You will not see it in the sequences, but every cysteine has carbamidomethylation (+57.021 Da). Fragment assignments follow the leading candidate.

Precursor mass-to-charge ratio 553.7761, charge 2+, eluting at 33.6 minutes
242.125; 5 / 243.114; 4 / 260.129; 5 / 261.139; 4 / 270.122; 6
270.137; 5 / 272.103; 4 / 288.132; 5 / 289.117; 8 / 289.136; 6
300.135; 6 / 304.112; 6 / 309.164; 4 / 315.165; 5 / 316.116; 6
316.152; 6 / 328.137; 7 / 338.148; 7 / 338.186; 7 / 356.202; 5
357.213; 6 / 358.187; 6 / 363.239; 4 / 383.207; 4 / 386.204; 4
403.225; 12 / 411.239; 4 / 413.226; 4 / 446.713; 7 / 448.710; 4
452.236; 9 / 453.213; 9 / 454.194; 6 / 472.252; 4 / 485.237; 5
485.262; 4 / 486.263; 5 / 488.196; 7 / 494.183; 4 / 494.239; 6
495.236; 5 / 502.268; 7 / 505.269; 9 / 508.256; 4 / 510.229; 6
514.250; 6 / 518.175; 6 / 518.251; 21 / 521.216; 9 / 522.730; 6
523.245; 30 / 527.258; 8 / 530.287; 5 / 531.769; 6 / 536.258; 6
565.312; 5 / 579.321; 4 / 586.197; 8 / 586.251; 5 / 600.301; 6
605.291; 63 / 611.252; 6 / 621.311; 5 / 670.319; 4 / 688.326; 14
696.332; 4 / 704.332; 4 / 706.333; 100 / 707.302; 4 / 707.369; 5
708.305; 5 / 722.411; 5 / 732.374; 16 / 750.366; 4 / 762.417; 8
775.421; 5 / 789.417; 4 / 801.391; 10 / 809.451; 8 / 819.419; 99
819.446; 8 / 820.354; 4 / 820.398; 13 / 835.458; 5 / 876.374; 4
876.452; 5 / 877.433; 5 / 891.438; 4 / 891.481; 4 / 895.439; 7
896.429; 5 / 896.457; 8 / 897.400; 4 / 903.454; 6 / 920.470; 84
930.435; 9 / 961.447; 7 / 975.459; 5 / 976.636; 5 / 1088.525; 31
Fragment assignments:
mz,ion
403.225,y3
518.251,y4
605.291,y5
706.333,y6
819.419,y7
920.470,y8
288.132,b2
502.268,b4
704.332,b6
386.204,y3-17
688.326,y6-18
903.454,y8-17
270.122,b2-18
383.207,b3-18
304.112,int TSD
316.152,int SDI
Sequence: WTLTSDIDR - 0.99
Mods: none
Theoretical neutral mass: 1105.5404 Da
Precursor error: -2.5 ppm
Matched intensity: 45%
Taxon: Caulobacter vibrioides

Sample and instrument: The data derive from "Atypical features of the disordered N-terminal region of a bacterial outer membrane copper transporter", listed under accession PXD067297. Sampled organism(s): Caulobacter vibrioides NA1000. Experimental condition: strain: NA1000; medium: PYE. Proteolysis: trypsin. The experiment used timsTOF Pro as its mass spectrometer.